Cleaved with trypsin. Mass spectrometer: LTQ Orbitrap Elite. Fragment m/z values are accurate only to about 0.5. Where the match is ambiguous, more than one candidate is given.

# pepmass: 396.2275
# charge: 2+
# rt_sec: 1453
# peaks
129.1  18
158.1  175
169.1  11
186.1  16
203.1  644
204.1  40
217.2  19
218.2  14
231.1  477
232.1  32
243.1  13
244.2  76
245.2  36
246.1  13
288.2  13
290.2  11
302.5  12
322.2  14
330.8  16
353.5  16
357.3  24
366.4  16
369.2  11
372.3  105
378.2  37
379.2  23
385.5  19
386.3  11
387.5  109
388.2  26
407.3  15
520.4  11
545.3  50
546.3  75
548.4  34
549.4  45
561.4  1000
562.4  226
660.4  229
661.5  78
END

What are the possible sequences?
* MVGFIPK [99%]

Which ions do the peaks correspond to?
a2 at 203.1 | b2 at 231.1 | y2 at 244.2 | y3 at 357.3 | precursor-H2O²⁺ at 387.5 | b5 at 548.4 | y5 at 561.4 | y5 M+1 at 562.4 | y6 at 660.4 | y6 M+1 at 661.5

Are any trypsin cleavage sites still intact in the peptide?
None present.

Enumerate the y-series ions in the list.
y2, y3, y5 and y6.

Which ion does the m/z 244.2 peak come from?
The m/z 244.2 peak is y2, meaning the last 2 residues (PK), charge 1+.